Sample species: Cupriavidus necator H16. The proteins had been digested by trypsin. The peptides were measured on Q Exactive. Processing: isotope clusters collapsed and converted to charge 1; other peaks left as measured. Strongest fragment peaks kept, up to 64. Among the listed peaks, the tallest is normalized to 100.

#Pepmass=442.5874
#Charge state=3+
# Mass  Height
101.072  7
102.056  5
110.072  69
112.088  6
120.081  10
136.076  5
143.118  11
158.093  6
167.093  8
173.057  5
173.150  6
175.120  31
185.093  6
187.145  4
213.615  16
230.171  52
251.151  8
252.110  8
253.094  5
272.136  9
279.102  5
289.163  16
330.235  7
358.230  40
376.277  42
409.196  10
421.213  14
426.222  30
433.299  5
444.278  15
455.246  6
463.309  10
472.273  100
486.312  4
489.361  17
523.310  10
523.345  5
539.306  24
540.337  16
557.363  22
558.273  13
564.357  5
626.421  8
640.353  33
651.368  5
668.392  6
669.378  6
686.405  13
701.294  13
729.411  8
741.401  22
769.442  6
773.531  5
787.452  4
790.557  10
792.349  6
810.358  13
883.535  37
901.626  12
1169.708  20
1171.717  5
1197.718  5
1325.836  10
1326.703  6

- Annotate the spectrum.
  y1 +R (175.120), y2 +N (289.163), y3 +H (426.222), y3²⁺ (213.615), y4 +L (539.306), y5 +T (640.353), y6 +T (741.401), b1 +[+229.1629]-Q (358.230), b2 +N (472.273), b4 +IT (686.405), b5 +T (787.452), y1-NH3 (158.093), y2-NH3 (272.136), y3-NH3 (409.196), b2-NH3 (455.246), b4-H2O (668.392), b4-NH3 (669.378), b5-H2O (769.442), a1 (330.235), a2 (444.278), a3 (557.363), internal-LH (251.151), internal-HN (252.110), Q immonium (101.072), H immonium (110.072), R-NH3 immonium (112.088), whole tag (230.171)

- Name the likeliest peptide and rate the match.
  1. [+229.1629]-QNITTLHNR (high)

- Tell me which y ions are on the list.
  y1, y2, y3, y4, y5 and y6.

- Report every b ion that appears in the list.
  b1, b2, b4 and b5.

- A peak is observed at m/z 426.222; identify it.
  At m/z 426.222: y3, corresponding to the last 3 residues (HNR), charge 1+.